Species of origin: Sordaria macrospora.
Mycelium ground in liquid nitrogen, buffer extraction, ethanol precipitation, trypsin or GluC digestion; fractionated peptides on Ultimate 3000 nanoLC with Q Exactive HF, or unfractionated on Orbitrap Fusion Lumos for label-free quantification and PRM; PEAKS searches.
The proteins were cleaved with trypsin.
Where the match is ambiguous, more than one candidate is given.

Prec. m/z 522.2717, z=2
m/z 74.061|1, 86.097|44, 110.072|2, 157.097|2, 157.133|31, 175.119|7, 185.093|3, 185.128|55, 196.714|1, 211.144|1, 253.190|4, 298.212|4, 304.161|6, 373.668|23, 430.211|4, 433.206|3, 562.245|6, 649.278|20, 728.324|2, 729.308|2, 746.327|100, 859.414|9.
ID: ALLPSEEER, 0.99
Cleavages seen: 7 of 8
From protein: Guanine nucleotide exchange factor synembryn (SMACR_04831, A0A8S8ZYK4)
Organism: Sordaria macrospora
Order not shown by the fragments: A1-L2
Annotation:
m/z 74.061|1 "unknown", 86.097|44 "immonium L/I", 110.072|2 "unknown", 157.097|2 "internal PS-CO", 157.133|31 "a2", 175.119|7 "y1", 185.093|3 "internal PS", 185.128|55 "b2", 196.714|1 "unknown", 211.144|1 "internal LP", 253.190|4 "unknown", 298.212|4 "b3", 304.161|6 "y2", 373.668|23 "y6^2", 430.211|4 "y7^2", 433.206|3 "y3", 562.245|6 "y4", 649.278|20 "y5", 728.324|2 "y6-H2O", 729.308|2 "y6-NH3", 746.327|100 "y6", 859.414|9 "y7".